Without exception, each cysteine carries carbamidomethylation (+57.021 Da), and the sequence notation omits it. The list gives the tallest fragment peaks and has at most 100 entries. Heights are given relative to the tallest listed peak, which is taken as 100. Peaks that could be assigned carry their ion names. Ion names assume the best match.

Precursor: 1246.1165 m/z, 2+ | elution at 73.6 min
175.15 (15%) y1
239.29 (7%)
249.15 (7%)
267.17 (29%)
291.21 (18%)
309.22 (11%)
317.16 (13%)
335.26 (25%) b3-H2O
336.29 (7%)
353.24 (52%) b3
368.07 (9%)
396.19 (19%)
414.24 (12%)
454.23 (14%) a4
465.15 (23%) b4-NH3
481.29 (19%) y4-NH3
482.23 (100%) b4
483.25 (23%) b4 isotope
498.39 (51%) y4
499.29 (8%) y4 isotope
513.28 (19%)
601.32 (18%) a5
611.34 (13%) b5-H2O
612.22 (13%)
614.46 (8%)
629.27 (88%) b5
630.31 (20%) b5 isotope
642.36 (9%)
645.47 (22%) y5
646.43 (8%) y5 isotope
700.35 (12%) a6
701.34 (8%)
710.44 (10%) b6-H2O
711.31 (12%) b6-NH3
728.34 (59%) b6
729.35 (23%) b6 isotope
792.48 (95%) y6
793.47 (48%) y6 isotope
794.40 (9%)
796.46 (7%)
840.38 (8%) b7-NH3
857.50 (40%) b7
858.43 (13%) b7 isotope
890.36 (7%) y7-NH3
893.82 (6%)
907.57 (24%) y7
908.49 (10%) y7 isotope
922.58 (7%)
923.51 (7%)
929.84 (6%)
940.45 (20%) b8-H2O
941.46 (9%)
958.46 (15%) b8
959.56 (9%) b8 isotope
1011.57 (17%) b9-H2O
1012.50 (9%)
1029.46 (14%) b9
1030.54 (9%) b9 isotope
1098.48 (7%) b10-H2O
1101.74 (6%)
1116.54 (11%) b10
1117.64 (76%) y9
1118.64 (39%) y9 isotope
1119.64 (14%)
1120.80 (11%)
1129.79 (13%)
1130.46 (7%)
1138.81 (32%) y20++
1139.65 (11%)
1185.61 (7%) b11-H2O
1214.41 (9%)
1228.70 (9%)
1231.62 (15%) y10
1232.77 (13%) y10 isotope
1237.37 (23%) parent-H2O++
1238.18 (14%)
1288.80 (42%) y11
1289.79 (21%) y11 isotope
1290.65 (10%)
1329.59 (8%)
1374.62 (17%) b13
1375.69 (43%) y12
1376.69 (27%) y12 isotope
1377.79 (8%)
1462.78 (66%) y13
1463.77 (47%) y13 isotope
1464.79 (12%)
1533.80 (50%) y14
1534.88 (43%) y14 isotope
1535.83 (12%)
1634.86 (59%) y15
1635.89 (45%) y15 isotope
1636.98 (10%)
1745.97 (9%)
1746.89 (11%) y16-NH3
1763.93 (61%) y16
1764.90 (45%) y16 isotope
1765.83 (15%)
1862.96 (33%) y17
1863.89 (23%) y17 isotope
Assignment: NTHEFVETASSGNPLDFFPILR (firm, 99%)
Formula: C113H167N29O35
Theoretical neutral mass: 2490.2179 Da
Precursor error: +0.2 ppm
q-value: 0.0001
Protein's organism: Homo sapiens
Measured neutral mass: 2490.218 Da

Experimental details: The sample derives from Homo sapiens. The protease used was trypsin. Mass spectrometer Orbitrap Fusion, fragmentation HCD. Fragment masses are of low resolution, good to about 0.5 m/z.